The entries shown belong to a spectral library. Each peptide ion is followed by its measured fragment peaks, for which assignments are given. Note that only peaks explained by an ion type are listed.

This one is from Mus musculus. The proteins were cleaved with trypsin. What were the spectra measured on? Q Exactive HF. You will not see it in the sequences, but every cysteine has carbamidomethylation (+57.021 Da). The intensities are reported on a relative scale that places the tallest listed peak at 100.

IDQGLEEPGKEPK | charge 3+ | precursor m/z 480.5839
-----
m/z: 101.071, RelativeIntensity: 20, label: imm Q
m/z: 102.055, RelativeIntensity: 25, label: imm E
m/z: 129.102, RelativeIntensity: 90, label: y1-18
m/z: 130.086, RelativeIntensity: 48, label: y1-17
m/z: 147.113, RelativeIntensity: 87, label: y1
m/z: 187.108, RelativeIntensity: 97, label: y3^2
m/z: 201.124, RelativeIntensity: 35, label: a2
m/z: 226.154, RelativeIntensity: 13, label: y2-18
m/z: 229.118, RelativeIntensity: 37, label: b2
m/z: 244.165, RelativeIntensity: 82, label: y2
m/z: 283.177, RelativeIntensity: 22, label: PGK internal
m/z: 299.171, RelativeIntensity: 13, label: QGL internal
m/z: 301.115, RelativeIntensity: 36, label: DQG internal
m/z: 328.192, RelativeIntensity: 24, label: y6^2
m/z: 355.198, RelativeIntensity: 16, label: y3-18
m/z: 383.708, RelativeIntensity: 12, label: y7-18^2
m/z: 412.219, RelativeIntensity: 35, label: EPGK internal
m/z: 542.286, RelativeIntensity: 30, label: y10^2
m/z: 597.311, RelativeIntensity: 45, label: y11-18^2
m/z: 597.805, RelativeIntensity: 38, label: y11-17^2
m/z: 606.319, RelativeIntensity: 8, label: y11^2
m/z: 655.377, RelativeIntensity: 100, label: y6
m/z: 663.831, RelativeIntensity: 30, label: y12^2
m/z: 784.419, RelativeIntensity: 19, label: y7
m/z: 913.462, RelativeIntensity: 33, label: y8
m/z: 1083.574, RelativeIntensity: 27, label: y10
-----
How sure: 0.99

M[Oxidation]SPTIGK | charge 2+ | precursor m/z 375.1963
-----
m/z: 129.102, RelativeIntensity: 19, label: y1-18
m/z: 130.086, RelativeIntensity: 9, label: y1-17
m/z: 147.113, RelativeIntensity: 17, label: y1
m/z: 167.082, RelativeIntensity: 5, label: SP-18 internal
m/z: 171.076, RelativeIntensity: 7, label: b2-64
m/z: 171.113, RelativeIntensity: 3, label: IG internal
m/z: 181.097, RelativeIntensity: 5, label: PT-18 internal
m/z: 185.092, RelativeIntensity: 5, label: SP internal
m/z: 186.123, RelativeIntensity: 8, label: y2-18
m/z: 199.107, RelativeIntensity: 7, label: PT internal
m/z: 204.134, RelativeIntensity: 40, label: y2
m/z: 207.080, RelativeIntensity: 38, label: a2
m/z: 235.075, RelativeIntensity: 23, label: b2
m/z: 249.159, RelativeIntensity: 11, label: y5-18^2
m/z: 258.163, RelativeIntensity: 17, label: y5^2
m/z: 268.129, RelativeIntensity: 4, label: b3-64
m/z: 292.674, RelativeIntensity: 100, label: y6-18^2
m/z: 312.192, RelativeIntensity: 3, label: PTI internal
m/z: 317.218, RelativeIntensity: 24, label: y3
m/z: 343.197, RelativeIntensity: 25, label: prec-64^2
m/z: 366.192, RelativeIntensity: 4, label: prec-18^2
m/z: 366.684, RelativeIntensity: 3, label: prec-17^2
m/z: 400.255, RelativeIntensity: 3, label: y4-18
m/z: 418.266, RelativeIntensity: 17, label: y4
m/z: 497.308, RelativeIntensity: 7, label: y5-18
m/z: 515.319, RelativeIntensity: 54, label: y5
m/z: 584.340, RelativeIntensity: 3, label: y6-18
m/z: 602.351, RelativeIntensity: 15, label: y6
-----
How sure: 0.99

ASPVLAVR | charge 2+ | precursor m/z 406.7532
-----
m/z: 131.082, RelativeIntensity: 20, label: a2
m/z: 143.118, RelativeIntensity: 8, label: AV-28 internal
m/z: 157.097, RelativeIntensity: 2, label: SP-28 internal
m/z: 158.093, RelativeIntensity: 2, label: y1-17
m/z: 159.076, RelativeIntensity: 18, label: b2
m/z: 169.133, RelativeIntensity: 64, label: PV-28 internal
m/z: 171.113, RelativeIntensity: 2, label: AV internal
m/z: 175.119, RelativeIntensity: 21, label: y1
m/z: 185.092, RelativeIntensity: 2, label: SP internal
m/z: 185.129, RelativeIntensity: 2, label: LA internal
m/z: 197.128, RelativeIntensity: 38, label: PV internal
m/z: 238.119, RelativeIntensity: 2, label: b3-18
m/z: 257.161, RelativeIntensity: 2, label: y2-17
m/z: 274.188, RelativeIntensity: 2, label: y2
m/z: 310.213, RelativeIntensity: 5, label: PVL internal
m/z: 327.718, RelativeIntensity: 67, label: y6^2
m/z: 328.198, RelativeIntensity: 2, label: y3-17
m/z: 345.224, RelativeIntensity: 22, label: y3
m/z: 381.251, RelativeIntensity: 2, label: PVLA internal
m/z: 441.281, RelativeIntensity: 2, label: y4-17
m/z: 458.308, RelativeIntensity: 100, label: y4
m/z: 557.377, RelativeIntensity: 45, label: y5
m/z: 654.430, RelativeIntensity: 41, label: y6
-----
How sure: 0.99

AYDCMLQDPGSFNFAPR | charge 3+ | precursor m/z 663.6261
-----
m/z: 104.053, RelativeIntensity: 17, label: imm M
m/z: 120.081, RelativeIntensity: 100, label: imm F
m/z: 136.076, RelativeIntensity: 73, label: imm Y
m/z: 155.082, RelativeIntensity: 45, label: PG internal
m/z: 175.119, RelativeIntensity: 27, label: y1
m/z: 207.113, RelativeIntensity: 50, label: a2
m/z: 272.171, RelativeIntensity: 23, label: y2
m/z: 276.065, RelativeIntensity: 15, label: DC internal
m/z: 343.208, RelativeIntensity: 48, label: y3
m/z: 490.278, RelativeIntensity: 25, label: y4
m/z: 496.751, RelativeIntensity: 94, label: y9^2
m/z: 604.319, RelativeIntensity: 68, label: y5
m/z: 641.206, RelativeIntensity: 16, label: b5
m/z: 751.387, RelativeIntensity: 23, label: y6
m/z: 838.421, RelativeIntensity: 26, label: y7
m/z: 895.440, RelativeIntensity: 66, label: y8
m/z: 992.493, RelativeIntensity: 71, label: y9
-----
How sure: 0.99